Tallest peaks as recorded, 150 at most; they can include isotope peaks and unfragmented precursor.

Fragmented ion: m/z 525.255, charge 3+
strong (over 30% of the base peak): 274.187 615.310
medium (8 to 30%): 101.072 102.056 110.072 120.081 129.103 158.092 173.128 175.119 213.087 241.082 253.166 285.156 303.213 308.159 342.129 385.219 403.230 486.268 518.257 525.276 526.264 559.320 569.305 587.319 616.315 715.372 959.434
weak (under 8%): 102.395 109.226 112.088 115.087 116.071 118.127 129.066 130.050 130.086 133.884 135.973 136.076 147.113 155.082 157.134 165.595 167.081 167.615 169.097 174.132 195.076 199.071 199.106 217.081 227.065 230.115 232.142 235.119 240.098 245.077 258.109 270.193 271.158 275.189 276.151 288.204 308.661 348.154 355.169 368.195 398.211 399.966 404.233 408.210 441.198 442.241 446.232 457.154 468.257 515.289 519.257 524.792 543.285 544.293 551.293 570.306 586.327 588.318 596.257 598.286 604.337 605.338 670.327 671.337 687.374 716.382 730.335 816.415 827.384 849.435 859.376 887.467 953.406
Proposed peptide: LRDTTQEDPDEVR
How sure: 99%
Mods: none
Elemental formula: C63H104N20O27
Explained intensity: 68%
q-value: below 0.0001
Organism: Neurospora crassa
Order not shown by the fragments: L1-R2
Assigned peaks:
* 101.072 = Imm-Q
* 102.056 = Imm-E
* 112.088 = Imm-R-NH3
* 158.092 = y1-NH3
* 175.119 = y1
* 199.071 = int. DT-H2O
* 213.087 = int. DP
* 217.081 = int. DT
* 227.065 = int. ED-H2O
* 230.115 = int. TQ
* 240.098 = int. QE-H2O
* 245.077 = int. ED
* 253.166 = b2-NH3
* 258.109 = int. QE
* 270.193 = b2
* 274.187 = y2
* 275.189 = y2 13C
* 285.156 = b5-H2O 2+
* 308.159 = y5 2+
* 308.661 = y5 2+ 13C
* 342.129 = int. EDP
* 368.195 = b3-NH3
* 385.219 = b3
* 403.230 = y3
* 404.233 = y3 13C
* 441.198 = int. PDEV
* 457.154 = int. EDPD
* 468.257 = b4-H2O
* 486.268 = b4
* 518.257 = y4
* 519.257 = y4 13C
* 559.320 = a5
* 569.305 = b5-H2O
* 570.306 = b5-H2O 13C
* 587.319 = b5
* 588.318 = b5 13C
* 598.286 = y5-NH3
* 615.310 = y5
* 616.315 = y5 13C
* 687.374 = a6
* 715.372 = b6
* 716.382 = b6 13C
* 730.335 = y6
* 827.384 = b7-NH3
* 859.376 = y7
* 959.434 = b8

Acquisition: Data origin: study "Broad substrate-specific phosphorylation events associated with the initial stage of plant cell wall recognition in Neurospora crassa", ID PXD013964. Species sampled: Neurospora crassa. Conditions of this sample: strain: FGSC 2489; genotype: wild type; medium: Vogel's salts, pre-grown on 2% sucrose; treatment: D-galacturonic acid + L-rhamnose; dose: 1 mM each; time: 2 minute. Protein digestion was performed with trypsin. Run on Q Exactive.